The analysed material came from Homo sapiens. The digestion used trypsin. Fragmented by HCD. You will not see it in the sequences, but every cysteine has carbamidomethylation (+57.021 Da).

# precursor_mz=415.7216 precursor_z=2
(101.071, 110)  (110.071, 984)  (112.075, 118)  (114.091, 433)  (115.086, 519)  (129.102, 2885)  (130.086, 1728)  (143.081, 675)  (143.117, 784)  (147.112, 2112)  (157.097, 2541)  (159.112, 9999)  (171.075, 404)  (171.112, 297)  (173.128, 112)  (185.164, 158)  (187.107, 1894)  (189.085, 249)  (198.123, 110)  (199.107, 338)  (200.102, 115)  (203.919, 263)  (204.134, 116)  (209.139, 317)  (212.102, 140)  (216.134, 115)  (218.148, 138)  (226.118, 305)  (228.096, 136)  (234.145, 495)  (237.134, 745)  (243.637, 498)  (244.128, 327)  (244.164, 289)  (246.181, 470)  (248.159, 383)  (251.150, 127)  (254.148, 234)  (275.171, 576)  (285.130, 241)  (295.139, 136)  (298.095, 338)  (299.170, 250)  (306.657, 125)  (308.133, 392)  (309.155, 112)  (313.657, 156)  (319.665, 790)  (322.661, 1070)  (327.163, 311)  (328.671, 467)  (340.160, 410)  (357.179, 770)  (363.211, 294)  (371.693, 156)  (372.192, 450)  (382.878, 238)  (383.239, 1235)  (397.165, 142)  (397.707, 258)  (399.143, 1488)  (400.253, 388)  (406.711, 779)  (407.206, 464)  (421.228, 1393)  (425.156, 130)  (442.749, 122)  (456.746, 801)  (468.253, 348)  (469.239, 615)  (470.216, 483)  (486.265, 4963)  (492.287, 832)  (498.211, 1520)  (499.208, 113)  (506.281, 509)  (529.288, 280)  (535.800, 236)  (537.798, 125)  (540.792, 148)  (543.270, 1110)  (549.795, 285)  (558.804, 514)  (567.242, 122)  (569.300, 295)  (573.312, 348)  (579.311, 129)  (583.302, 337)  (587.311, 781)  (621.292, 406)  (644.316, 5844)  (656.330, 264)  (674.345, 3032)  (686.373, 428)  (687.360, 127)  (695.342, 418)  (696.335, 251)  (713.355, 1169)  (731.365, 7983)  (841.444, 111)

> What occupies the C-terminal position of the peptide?
Lysine, written K.

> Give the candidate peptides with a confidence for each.
VGSTPNGAK
Confidence in the match: very strong, 99%

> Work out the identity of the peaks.
147.112 -> y1 | 218.148 -> y2 | 275.171 -> y3 | 486.265 -> y5 | 243.637 -> y5 2+ | 587.311 -> y6 | 674.345 -> y7 | 731.365 -> y8 | 157.097 -> b2 | 244.128 -> b3 | 130.086 -> y1-NH3 | 469.239 -> y5-NH3 | 569.300 -> y6-H2O | 656.330 -> y7-H2O | 328.671 -> y7-H2O 2+ | 713.355 -> y8-H2O | 357.179 -> y8-H2O 2+ | 226.118 -> b3-H2O | 327.163 -> b4-H2O | 129.102 -> a2 | 216.134 -> a3 | 406.711 -> parent-H2O 2+ | 407.206 -> parent-NH3 2+ | 171.075 -> int(ST-H2O) | 171.112 -> int(TP-CO) | 189.085 -> int(ST) | 199.107 -> int(TP) | 212.102 -> int(PN) | 340.160 -> int(PNGA)

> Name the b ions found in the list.
b2 and b3.

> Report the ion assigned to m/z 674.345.
mz=674.345; ion=y7; description=the last 7 residues (STPNGAK), charge 1+

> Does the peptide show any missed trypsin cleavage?
No.

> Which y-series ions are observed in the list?
y1, y2, y3, y5, y6, y7 and y8.